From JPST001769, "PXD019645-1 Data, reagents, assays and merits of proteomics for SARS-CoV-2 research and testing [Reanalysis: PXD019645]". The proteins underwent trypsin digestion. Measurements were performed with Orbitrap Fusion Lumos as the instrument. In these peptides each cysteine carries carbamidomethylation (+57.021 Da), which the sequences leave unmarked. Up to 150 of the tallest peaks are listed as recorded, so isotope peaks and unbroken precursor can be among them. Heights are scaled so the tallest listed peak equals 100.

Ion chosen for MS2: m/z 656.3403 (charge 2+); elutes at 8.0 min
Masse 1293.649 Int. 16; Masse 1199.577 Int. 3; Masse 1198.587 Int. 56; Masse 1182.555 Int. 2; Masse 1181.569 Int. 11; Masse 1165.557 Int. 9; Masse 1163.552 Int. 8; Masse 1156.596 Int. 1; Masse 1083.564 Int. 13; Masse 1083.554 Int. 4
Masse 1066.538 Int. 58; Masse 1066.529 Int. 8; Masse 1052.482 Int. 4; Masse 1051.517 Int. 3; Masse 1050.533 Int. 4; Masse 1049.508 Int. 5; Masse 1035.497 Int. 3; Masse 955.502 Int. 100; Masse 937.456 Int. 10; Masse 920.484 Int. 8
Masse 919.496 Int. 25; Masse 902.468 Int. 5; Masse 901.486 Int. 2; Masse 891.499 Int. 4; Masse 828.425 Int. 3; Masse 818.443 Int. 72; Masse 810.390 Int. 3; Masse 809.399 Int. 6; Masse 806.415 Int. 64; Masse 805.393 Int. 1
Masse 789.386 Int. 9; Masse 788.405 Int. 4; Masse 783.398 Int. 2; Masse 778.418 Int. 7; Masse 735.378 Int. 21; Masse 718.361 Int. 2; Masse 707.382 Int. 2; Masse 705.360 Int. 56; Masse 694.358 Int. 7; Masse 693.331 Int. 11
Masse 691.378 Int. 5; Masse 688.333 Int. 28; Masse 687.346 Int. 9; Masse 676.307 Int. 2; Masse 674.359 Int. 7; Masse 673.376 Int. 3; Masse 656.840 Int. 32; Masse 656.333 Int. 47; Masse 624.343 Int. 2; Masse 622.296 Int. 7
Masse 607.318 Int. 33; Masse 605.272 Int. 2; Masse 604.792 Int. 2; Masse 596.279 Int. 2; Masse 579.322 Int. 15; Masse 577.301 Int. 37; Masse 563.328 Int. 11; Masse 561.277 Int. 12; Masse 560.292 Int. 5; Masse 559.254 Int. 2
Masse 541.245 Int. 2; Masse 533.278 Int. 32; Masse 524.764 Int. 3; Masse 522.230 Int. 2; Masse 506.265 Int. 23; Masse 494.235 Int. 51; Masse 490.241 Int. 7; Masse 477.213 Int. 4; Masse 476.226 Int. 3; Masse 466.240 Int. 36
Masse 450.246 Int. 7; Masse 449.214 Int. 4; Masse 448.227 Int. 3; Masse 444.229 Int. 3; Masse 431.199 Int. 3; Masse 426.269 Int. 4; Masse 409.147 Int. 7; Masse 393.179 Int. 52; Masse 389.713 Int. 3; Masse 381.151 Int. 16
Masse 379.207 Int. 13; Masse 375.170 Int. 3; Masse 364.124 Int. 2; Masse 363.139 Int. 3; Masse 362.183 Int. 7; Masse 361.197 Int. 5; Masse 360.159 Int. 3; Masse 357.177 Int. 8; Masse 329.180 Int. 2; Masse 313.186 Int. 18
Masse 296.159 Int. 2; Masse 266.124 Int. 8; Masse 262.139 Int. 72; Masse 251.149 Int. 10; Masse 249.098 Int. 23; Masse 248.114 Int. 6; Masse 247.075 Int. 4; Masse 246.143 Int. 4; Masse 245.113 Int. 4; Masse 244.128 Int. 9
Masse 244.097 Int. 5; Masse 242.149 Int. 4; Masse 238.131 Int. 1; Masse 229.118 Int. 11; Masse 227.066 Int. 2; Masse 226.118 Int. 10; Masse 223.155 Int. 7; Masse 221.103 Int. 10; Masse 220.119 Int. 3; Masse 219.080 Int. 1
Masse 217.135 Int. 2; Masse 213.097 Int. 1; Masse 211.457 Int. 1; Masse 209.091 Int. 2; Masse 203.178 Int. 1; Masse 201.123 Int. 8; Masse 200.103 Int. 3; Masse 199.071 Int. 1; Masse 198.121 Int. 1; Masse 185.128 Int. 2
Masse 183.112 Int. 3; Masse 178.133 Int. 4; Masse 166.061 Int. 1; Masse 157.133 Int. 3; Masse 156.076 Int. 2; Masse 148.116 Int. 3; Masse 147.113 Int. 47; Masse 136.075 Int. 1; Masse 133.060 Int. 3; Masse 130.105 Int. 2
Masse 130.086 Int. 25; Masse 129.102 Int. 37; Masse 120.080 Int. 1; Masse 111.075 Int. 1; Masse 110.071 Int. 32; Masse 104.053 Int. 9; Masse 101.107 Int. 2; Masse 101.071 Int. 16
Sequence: IDQHIQALMDK, near certain
Molecular formula: C56H94N16O18S
Calculated monoisotopic mass: 1310.6653 Da
Precursor error: +0.6 ppm
Explained intensity: 76%
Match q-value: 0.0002
Precursor neutral mass: 1310.666 Da
Residues the ladder does not order: none
Peak labels:
imm. Q 101.07
imm. K 101.11
imm. M 104.05
imm. H 110.07
imm. H 13C 111.08
y1-H2O+ 129.10
y1-NH3+ 130.09
y1-H2O+ 13C 130.11
y1+ 147.11
y1+ 13C 148.12
internal-AL-CO 157.13
internal-AL 185.13
internal-QA 200.10
a2+ 201.12
internal-MD-CO 219.08
internal-HI-CO 223.16
b2+ 229.12
internal-QH-CO 238.13
internal-IQ 242.15
y2-H2O+ 244.13
y2-NH3+ 245.11
internal-MD 247.08
internal-HI 251.15
y2+ 262.14
internal-QH 266.12
internal-IQA 313.19
a3+ 329.18
b3+ 357.18
internal-LMD 360.16
y3-H2O+ 375.17
internal-QHI 379.21
internal-DQH 381.15
y3+ 393.18
internal-IQAL 426.27
internal-QALM 444.23
internal-HIQA 450.25
a4+ 466.24
b4-H2O+ 476.23
b4-NH3+ 477.21
b4+ 494.24
y4+ 506.27
y9-H2O++ 533.28
y5+ 577.30
a5+ 579.32
b5+ 607.32
y6-H2O+ 687.35
y6-NH3+ 688.33
y6+ 705.36
a6+ 707.38
b6+ 735.38
a7+ 778.42
b7-H2O+ 788.41
b7-NH3+ 789.39
b7+ 806.42
y7+ 818.44
a8+ 891.50
b8-H2O+ 901.49
b8-NH3+ 902.47
b8+ 919.50
y8+ 955.50
b9+ 1050.53
y9-NH3+ 1066.54
y9+ 1083.56
b10+ 1165.56
y10-NH3+ 1181.57
y10+ 1198.59